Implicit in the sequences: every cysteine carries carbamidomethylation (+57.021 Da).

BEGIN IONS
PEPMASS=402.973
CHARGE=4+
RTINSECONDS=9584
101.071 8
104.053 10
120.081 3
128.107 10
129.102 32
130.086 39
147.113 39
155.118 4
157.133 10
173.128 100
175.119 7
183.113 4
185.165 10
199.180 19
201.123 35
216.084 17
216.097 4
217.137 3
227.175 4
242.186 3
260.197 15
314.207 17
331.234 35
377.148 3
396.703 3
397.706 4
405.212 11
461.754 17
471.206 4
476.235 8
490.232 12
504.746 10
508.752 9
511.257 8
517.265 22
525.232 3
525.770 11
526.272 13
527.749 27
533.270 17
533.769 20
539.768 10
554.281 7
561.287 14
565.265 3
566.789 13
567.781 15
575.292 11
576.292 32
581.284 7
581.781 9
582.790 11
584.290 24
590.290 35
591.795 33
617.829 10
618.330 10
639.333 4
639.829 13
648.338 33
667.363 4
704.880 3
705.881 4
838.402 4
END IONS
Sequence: TVIIMELINNVALK and a calcium ion in place of two protons (+37.947 Da), position not fixed by the fragments
How sure: probable, 90%
Neutral mass: 1607.863 Da
Annotation: {"147.113": "y1", "260.197": "y2", "331.234": "y3", "526.272": "y9^2", "591.795": "y10^2", "648.338": "y11^2", "704.880": "y12^2", "201.123": "b2", "314.207": "b3", "838.402": "b7", "129.102": "y1-H2O", "130.086": "y1-NH3", "242.186": "y2-H2O", "517.265": "y9-H2O^2", "582.790": "y10-H2O^2", "639.333": "y11-H2O^2", "639.829": "y11-NH3^2", "183.113": "b2-H2O", "173.128": "a2", "199.180": "int. II-CO", "227.175": "int. II", "104.053": "imm(M)"}

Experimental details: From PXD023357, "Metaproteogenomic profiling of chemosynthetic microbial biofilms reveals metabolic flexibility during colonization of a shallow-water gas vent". The sample: organism: microbial mat metagenome (Epsilon- and Gammaproteobacteria); material: filamentous microbial biofilm; setting: shallow-water marine gas vent, about 3 m depth; extract: total protein, Laemmli buffer and urea, in-gel trypsin digest; method: label-free nanoLC-MS/MS, C18, Q Exactive HF, data-dependent acquisition. For digestion, trypsin was used.